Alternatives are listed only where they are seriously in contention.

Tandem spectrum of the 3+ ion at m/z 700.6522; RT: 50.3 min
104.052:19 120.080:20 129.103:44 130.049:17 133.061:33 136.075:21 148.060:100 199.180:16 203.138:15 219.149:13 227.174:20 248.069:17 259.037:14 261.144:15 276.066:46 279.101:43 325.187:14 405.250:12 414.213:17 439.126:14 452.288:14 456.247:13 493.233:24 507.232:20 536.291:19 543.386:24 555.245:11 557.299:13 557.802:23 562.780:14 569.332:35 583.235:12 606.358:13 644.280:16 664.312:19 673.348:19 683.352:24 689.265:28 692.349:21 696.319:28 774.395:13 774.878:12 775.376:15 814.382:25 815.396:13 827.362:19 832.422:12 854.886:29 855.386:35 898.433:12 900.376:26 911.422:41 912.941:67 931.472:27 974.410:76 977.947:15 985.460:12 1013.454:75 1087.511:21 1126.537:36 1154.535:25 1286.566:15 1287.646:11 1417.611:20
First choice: DC[Carbamidomethyl]YLHPNILC[Carbamidomethyl]MKYLME
Confidence: 0.99
Elemental formula: C92H142N22O26S4 | Mass error: -0.0 ppm | Backbone bonds with an ion: 13 of 15 | Observed mass: 2098.935 Da | Order taken from the database: D1-C2, P6-N7
Ion assignments: 104.052 Imm-M, 130.049 y1-18, 136.075 Imm-Y, 148.060 y1, 199.180 IL-28 internal, 227.174 IL internal, 248.069 a2, 276.066 b2, 279.101 y2, 325.187 PNI internal, 405.250 KYL internal, 414.213 YLH internal, 439.126 b3, 507.232 b8^2+, 536.291 MKYL internal, 555.245 y4, 583.235 C[Carbamidomethyl]MKY internal, 683.352 y5, 689.265 b5, 774.878 y12^2+, 775.376 y12^2+ isotope, 814.382 y6, 854.886 b13^2+, 855.386 b13^2+ isotope, 900.376 b7, 911.422 b14^2+, 912.941 y14^2+, 974.410 y7, 985.460 a8, 1013.454 b8, 1087.511 y8, 1126.537 b9, 1286.566 b10, 1417.611 b11

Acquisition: Recorded for this sample: run type: standard. Precursors were fragmented using HCD. The sample consists of synthetic peptides.